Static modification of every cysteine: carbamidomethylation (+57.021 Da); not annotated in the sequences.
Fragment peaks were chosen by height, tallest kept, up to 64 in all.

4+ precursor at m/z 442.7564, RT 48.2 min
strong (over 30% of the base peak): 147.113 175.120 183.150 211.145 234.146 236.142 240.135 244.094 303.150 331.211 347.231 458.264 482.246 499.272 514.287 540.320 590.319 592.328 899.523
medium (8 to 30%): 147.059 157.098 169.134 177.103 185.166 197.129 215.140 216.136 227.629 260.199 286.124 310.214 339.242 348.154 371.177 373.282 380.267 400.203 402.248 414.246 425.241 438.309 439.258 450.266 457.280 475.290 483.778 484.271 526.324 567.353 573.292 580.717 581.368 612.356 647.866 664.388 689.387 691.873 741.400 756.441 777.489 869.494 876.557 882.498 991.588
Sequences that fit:
1) (carb)-KMPVLEKPLVDQLSK | 85%
PTMs: carbamylation on the N-terminus
Elemental formula: C79H138N20O23S
Bonds covered: 13 of 14
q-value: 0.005
Precursor neutral mass: 1766.996 Da
Order taken from the database: K1-M2
Interpreted peaks:
- 147.113: y1
- 234.146: y2
- 347.231: y3
- 475.290: y4
- 590.319: y5
- 689.387: y6
- 899.523: y8
- 450.266: y8++
- 303.150: b2
- 400.203: b3
- 499.272: b4
- 612.356: b5
- 741.400: b6
- 869.494: b7
- 483.778: b8++
- 540.320: b9++
- 216.136: y2-H2O
- 457.280: y4-H2O
- 458.264: y4-NH3
- 573.292: y5-NH3
- 882.498: y8-NH3
- 286.124: b2-NH3
- 482.246: b4-NH3
- 169.134: int(PV-CO)
- 183.150: int(PL-CO)
- 197.129: int(PV)
- 211.145: int(PL)
- 244.094: int(DQ)
- 310.214: int(PVL)
- 339.242: int(KPL)
- 425.241: int(PLVD)
- 438.309: int(KPLV)
- 439.258: int(PVLE)
- 567.353: int(PVLEK)

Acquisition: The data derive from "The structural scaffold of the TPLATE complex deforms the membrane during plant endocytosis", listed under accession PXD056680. The sample material stems from Arabidopsis thaliana. Peptides were generated by digestion with trypsin.